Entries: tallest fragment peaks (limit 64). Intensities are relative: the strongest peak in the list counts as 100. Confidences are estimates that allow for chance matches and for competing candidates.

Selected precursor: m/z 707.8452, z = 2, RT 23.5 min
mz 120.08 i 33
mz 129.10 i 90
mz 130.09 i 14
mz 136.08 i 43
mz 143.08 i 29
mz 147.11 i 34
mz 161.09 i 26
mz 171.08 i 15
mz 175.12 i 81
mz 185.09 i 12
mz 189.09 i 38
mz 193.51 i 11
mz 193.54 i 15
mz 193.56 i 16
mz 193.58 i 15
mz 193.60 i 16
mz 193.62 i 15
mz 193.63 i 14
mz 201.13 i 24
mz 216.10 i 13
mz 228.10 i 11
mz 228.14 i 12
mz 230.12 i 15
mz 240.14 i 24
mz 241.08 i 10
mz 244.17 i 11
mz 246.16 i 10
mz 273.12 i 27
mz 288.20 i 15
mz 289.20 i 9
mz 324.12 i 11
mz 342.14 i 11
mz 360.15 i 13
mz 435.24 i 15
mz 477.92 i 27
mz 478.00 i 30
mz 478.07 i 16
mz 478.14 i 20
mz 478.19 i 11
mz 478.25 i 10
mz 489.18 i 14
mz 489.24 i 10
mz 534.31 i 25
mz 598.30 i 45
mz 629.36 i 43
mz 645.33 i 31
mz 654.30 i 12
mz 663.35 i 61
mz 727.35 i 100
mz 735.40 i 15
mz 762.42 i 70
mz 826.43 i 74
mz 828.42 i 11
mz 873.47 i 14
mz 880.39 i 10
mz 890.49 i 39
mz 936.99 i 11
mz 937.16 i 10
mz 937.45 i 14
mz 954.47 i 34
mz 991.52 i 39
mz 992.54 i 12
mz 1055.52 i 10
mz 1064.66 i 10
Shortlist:
- STGNTQVEYM(ox)IR (confident)
Modifications: oxidation on M10 | Elemental formula: C58H95N17O22S | Calculated mass: 1413.6558 Da | Precursor error: +14.1 ppm | Cleavages seen: 9 of 11 | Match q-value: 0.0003 | Stretches of unproven order: S1-T2, G3-N4
Labelled peaks:
mz 120.08 i 33 ann unassigned
mz 129.10 i 90 ann unassigned
mz 130.09 i 14 ann unassigned
mz 136.08 i 43 ann imm Y
mz 143.08 i 29 ann unassigned
mz 147.11 i 34 ann unassigned
mz 161.09 i 26 ann a2
mz 171.08 i 15 ann b2-H2O
mz 175.12 i 81 ann y1
mz 185.09 i 12 ann unassigned
mz 189.09 i 38 ann b2
mz 193.51 i 11 ann unassigned
mz 193.54 i 15 ann unassigned
mz 193.56 i 16 ann unassigned
mz 193.58 i 15 ann unassigned
mz 193.60 i 16 ann unassigned
mz 193.62 i 15 ann unassigned
mz 193.63 i 14 ann unassigned
mz 201.13 i 24 ann unassigned
mz 216.10 i 13 ann unassigned
mz 228.10 i 11 ann b3-H2O
mz 228.14 i 12 ann unassigned
mz 230.12 i 15 ann unassigned
mz 240.14 i 24 ann unassigned
mz 241.08 i 10 ann unassigned
mz 244.17 i 11 ann unassigned
mz 246.16 i 10 ann unassigned
mz 273.12 i 27 ann internal TGN
mz 288.20 i 15 ann y2
mz 289.20 i 9 ann unassigned
mz 324.12 i 11 ann unassigned
mz 342.14 i 11 ann b4-H2O
mz 360.15 i 13 ann b4
mz 435.24 i 15 ann y3
mz 477.92 i 27 ann unassigned
mz 478.00 i 30 ann unassigned
mz 478.07 i 16 ann unassigned
mz 478.14 i 20 ann unassigned
mz 478.19 i 11 ann unassigned
mz 478.25 i 10 ann unassigned
mz 489.18 i 14 ann unassigned
mz 489.24 i 10 ann unassigned
mz 534.31 i 25 ann y4-CH4SO
mz 598.30 i 45 ann y4
mz 629.36 i 43 ann unassigned
mz 645.33 i 31 ann unassigned
mz 654.30 i 12 ann unassigned
mz 663.35 i 61 ann y5-CH4SO
mz 727.35 i 100 ann y5
mz 735.40 i 15 ann unassigned
mz 762.42 i 70 ann y6-CH4SO
mz 826.43 i 74 ann y6
mz 828.42 i 11 ann unassigned
mz 873.47 i 14 ann unassigned
mz 880.39 i 10 ann unassigned
mz 890.49 i 39 ann y7-CH4SO
mz 936.99 i 11 ann unassigned
mz 937.16 i 10 ann unassigned
mz 937.45 i 14 ann y7-NH3
mz 954.47 i 34 ann y7
mz 991.52 i 39 ann unassigned
mz 992.54 i 12 ann unassigned
mz 1055.52 i 10 ann y8
mz 1064.66 i 10 ann unassigned

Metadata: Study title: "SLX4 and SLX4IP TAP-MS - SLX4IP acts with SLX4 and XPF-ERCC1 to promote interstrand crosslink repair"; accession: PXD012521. Sample species: Homo sapiens. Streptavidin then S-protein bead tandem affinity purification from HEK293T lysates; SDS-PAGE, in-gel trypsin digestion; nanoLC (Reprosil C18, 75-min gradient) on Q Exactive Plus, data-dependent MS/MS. Conditions of this sample: strain: HEK293T; material: cells; genotype: stable expression of C-terminal SFB-tagged SLX4IP; treatment: untreated; extract: tandem affinity purification (streptavidin and S-protein beads). Enzyme used for proteolysis: trypsin. The method of fragmentation was HCD.